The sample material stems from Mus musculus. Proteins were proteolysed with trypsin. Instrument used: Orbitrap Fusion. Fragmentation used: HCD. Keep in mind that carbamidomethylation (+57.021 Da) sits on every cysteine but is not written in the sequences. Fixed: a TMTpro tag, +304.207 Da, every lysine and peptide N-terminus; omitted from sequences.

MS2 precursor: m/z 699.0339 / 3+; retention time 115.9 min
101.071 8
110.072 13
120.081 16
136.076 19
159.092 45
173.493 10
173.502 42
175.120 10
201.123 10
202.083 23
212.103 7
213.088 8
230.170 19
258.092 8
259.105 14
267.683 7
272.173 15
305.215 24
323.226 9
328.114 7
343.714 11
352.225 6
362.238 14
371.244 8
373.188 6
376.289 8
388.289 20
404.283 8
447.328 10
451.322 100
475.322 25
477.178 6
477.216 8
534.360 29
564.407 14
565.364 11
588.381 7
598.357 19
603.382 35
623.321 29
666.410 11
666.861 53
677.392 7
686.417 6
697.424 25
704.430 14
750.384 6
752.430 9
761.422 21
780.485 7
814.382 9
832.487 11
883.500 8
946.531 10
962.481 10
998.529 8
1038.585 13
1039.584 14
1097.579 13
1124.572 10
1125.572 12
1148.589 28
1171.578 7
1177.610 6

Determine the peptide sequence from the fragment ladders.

The precursor at m/z 699.0339 with charge 3+ has a neutral mass of 2094.080 Da.

y ions in order from the C-terminus, measured from water plus a proton (19.018):
y1 451.322: +432.304 = K(+304.21)
y2 598.357: +147.035 = M(+15.99)
y3 761.422: +163.065 = Y
From the final y ion to the whole peptide (MH+): 1333.67 = residues left unassigned

From the N-terminus, the b series, with one proton (1.007) as its origin:
b1 362.238: +361.231 = G with the terminal +304.21
b2 475.322: +113.084 = L/I
b3 603.382: +128.060 = Q
b4 704.430: +101.048 = T
b5 832.487: +128.057 = Q
b6 946.531: +114.044 = N
b8 1148.589: +202.058 = possibly A + M, or D + S

Across the two ladders, b 1148.589 to the complement of y 761.422: 186.08 = W

Together the steps give GLQTQN(202.058 Da)WYM[Oxidation]K, with each open stretch written as its mass. L = Leu or Ile.

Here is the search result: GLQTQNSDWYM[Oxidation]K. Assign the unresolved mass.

202.058: SD, 202.059 by calculation
Total: 2094.070 Da calculated, 2094.080 Da from the precursor.

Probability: 99%
Assigned peaks: 451.322 [y1] | 159.092 [immonium W] | 603.382 [b3] | 534.360 [y2-CH4SO] | 1148.589 [b8] | 697.424 [y3-CH4SO] | 475.322 [b2] | 305.215 [whole tag] | 761.422 [y3] | 598.357 [y2] | 136.076 [immonium Y] | 362.238 [b1] | 704.430 [b4] | 832.487 [b5] | 946.531 [b6] | 447.328 [a2] | 883.500 [y4-CH4SO] | 998.529 [y5-CH4SO] | 101.071 [immonium Q] | 686.417 [b4-H2O]